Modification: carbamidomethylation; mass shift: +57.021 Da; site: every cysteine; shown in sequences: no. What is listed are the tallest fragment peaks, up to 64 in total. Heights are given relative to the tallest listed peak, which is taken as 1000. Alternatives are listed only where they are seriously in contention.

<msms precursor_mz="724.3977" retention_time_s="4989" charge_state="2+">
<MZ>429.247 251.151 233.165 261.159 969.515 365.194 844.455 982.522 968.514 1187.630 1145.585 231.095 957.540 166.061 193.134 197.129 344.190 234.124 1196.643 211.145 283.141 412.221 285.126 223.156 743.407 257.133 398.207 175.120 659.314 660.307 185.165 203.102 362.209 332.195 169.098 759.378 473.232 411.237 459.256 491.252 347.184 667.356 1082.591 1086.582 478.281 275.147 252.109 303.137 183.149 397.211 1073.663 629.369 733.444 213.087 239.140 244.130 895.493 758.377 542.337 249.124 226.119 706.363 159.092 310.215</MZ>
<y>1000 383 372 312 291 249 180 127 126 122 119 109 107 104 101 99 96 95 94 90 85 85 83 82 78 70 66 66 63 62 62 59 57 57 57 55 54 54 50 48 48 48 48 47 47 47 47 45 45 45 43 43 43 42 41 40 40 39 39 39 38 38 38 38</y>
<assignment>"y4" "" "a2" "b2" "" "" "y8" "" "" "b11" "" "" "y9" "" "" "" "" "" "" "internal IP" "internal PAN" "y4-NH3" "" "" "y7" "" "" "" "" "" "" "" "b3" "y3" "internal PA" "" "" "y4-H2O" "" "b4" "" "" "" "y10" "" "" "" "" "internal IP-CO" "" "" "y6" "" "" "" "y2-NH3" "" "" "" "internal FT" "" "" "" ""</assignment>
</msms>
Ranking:
1. LFTELTNSIPANK, high
Modified residues: none; Chemical formula: C65H106N16O21; Precursor mass error: +6.2 ppm; Bonds covered: 9 of 12; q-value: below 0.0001; Species: Bombyx mori; Precursor neutral mass: 1446.781 Da; Residues whose order the peaks leave open: L1-F2, S8-I9, N12-K13
Another precursor seems to contribute: LHNIPIVFDSYK, charge 2, m/z 723.39; its peaks: 251.151 b2 | 365.194 b3 | 397.211 y3 | 478.281 b4 | 758.377 y6 | 968.514 y8

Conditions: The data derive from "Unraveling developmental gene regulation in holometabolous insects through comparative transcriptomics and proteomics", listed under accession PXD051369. The sample analysed here came from Bombyx mori. Conditions of this sample: material: whole animal; time: pupa, day 3 post-pupation; stage: pupa. Proteolysis was carried out with trypsin. Run on Orbitrap Exploris 480, fragmented with HCD.